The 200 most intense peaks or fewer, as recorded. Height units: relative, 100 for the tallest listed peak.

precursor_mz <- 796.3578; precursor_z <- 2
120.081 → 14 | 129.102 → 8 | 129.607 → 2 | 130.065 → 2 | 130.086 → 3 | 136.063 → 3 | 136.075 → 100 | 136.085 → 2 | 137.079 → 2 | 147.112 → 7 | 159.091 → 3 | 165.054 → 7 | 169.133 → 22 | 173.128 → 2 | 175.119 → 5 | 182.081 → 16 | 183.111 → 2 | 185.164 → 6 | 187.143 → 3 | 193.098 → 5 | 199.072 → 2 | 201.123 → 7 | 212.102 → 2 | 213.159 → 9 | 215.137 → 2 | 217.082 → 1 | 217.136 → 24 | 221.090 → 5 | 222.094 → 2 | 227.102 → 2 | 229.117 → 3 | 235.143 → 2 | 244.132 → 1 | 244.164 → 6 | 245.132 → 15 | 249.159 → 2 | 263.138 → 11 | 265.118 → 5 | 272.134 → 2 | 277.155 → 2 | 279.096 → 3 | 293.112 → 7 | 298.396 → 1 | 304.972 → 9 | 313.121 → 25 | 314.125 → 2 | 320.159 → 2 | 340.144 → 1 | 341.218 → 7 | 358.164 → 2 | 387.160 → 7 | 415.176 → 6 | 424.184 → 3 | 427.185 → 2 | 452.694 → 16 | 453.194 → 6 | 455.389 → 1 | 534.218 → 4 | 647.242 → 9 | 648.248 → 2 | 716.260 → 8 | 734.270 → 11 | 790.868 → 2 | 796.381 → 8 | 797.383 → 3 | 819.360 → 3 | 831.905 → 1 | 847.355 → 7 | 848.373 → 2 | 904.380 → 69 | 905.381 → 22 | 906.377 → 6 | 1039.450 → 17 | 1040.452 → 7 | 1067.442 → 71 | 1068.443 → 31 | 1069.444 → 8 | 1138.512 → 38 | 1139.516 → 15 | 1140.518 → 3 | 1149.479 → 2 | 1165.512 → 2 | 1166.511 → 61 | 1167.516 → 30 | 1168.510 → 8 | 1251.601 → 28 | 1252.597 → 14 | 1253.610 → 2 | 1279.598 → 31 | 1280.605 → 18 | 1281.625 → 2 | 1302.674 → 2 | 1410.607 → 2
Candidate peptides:
  RDDMESLGYVLMY - secure, 99%
Chemical formula: C69H106N16O23S2; Mass error: -3.0 ppm; Explained intensity: 83%; Bond coverage: 10 of 12; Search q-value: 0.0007; Source protein: Casein kinase I isoform alpha (Csnk1a1, Q8BK63); Observed mass: 1590.701 Da; Termini: one end was not made by the enzyme; Stretches of unproven order: R1-D2, M4-E5
Labelled peaks:
182.081 y1
313.121 y2
272.134 b2
387.160 b3
647.242 b5
734.270 b6
847.355 b7
424.184 b7(2+)
904.380 b8
452.694 b8(2+)
1067.442 b9
534.218 b9(2+)
1166.511 b10
1279.598 b11
716.260 b6-H2O
415.176 b7-H2O(2+)
1149.479 b10-NH3
819.360 a7
1039.450 a9
1138.512 a10
1251.601 a11
173.128 int(SL-CO)
183.111 int(SL-H2O)
185.164 int(VL-CO)
193.098 int(GY-CO)
199.072 int(ES-H2O)
201.123 int(SL)
213.159 int(VL)
217.082 int(ES)
217.136 int(LM-CO)
221.090 int(GY)
235.143 int(YV-CO)
245.132 int(LM)
263.138 int(YV)
320.159 int(GYV)
136.075 Y immonium
137.079 Y immonium 13C
222.094 int(GY) 13C
314.125 y2 13C
453.194 b8(2+) 13C
648.248 b5 13C
905.381 b8 13C
906.377 b8 13C2
1040.452 a9 13C
1068.443 b9 13C
1069.444 b9 13C2
1139.516 a10 13C
1140.518 a10 13C2
1167.516 b10 13C
1168.510 b10 13C2
1252.597 a11 13C
1253.610 a11 13C2
1280.605 b11 13C

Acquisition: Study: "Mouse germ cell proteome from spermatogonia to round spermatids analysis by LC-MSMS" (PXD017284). organism=Mus musculus. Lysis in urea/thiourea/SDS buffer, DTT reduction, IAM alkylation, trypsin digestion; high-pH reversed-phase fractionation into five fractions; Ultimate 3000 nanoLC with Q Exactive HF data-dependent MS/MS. The enzyme used for digestion was trypsin. MS2 spectra: HCD, acquired on Q Exactive HF.